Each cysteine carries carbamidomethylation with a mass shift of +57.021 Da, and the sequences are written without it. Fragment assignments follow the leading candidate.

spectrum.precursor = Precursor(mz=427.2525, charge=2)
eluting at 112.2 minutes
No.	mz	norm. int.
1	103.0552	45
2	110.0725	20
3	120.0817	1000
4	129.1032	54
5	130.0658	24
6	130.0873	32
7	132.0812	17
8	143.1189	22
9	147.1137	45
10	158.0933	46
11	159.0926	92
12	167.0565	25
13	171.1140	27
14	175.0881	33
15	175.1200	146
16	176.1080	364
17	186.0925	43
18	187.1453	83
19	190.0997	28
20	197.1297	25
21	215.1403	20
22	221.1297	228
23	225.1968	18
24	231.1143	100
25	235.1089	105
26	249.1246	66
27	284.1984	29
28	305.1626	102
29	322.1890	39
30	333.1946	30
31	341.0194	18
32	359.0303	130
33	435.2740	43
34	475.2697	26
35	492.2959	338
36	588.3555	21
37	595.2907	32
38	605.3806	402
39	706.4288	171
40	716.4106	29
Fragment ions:
y_1 +R: 175.1200
y_2 +F: 322.1890
y_3 +L: 435.2740
y_4 +G: 492.2959
y_5 +L: 605.3806
y_6 +T: 706.4288
b_2 +FT: 249.1246
y_1-NH3: 158.0933
y_2-NH3: 305.1626
y_4-NH3: 475.2697
y_5-NH3: 588.3555
b_2-H2O: 231.1143
a_2: 221.1297
internal LG-CO: 143.1189
internal LG: 171.1140
internal TL-CO: 187.1453
internal TL-H2O: 197.1297
internal TL: 215.1403
internal LGL: 284.1984
imm. F: 120.0817
Likeliest peptide: FTLGLFR
Confidence: 99%
PTMs: none | Monoisotopic mass: 852.4858 Da | Share of listed intensity explained: 71% | Backbone bonds with an ion: 6 of 6 | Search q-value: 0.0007 | Protein match: Sphingolipid C9-methyltransferase (MTS1, Q5APD4) | Organism: Candida albicans | Observed mass: 852.490 Da | Order taken from the database: none

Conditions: In terms of species, the sample is from Candida albicans. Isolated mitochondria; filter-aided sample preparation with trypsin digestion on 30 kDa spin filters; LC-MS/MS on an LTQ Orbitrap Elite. Experimental condition: material: isolated mitochondria; extract: FASP trypsin digest. Protease for the digest: trypsin. MS instrument: LTQ Orbitrap Elite | fragmentation: HCD.